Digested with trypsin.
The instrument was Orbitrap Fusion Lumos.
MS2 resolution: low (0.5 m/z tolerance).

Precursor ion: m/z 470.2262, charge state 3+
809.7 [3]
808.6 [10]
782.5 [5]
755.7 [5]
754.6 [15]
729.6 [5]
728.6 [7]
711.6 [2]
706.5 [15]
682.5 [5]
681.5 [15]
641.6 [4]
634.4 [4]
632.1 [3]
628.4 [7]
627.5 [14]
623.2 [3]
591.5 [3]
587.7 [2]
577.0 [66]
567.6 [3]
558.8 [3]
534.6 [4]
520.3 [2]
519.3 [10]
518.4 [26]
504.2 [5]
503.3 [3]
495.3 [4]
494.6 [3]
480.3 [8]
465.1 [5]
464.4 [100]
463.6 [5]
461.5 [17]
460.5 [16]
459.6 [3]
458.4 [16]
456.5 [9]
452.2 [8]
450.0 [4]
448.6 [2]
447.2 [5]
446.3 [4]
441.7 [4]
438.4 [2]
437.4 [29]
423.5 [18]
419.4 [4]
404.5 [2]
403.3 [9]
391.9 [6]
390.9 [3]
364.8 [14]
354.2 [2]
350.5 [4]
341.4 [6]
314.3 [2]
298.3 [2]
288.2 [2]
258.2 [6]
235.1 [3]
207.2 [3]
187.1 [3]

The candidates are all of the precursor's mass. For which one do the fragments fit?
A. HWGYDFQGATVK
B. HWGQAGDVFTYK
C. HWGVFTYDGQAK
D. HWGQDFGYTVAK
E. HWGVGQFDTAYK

C fits best.

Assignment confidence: high, 98%
Marked peaks: y4 = 403.3; y5 = 518.4; y6 = 681.5; y6^2 = 341.4; y7 = 782.5; y7^2 = 391.9; b4 = 480.3; b5 = 627.5; b6 = 728.6; b6^2 = 364.8; b7^2 = 446.3; y8-H2O^2 = 456.5; b7-H2O^2 = 437.4; p-H2O^3 = 464.4; y4 isotope = 404.5; y5 isotope = 519.3; b5 isotope = 628.4; y6 isotope = 682.5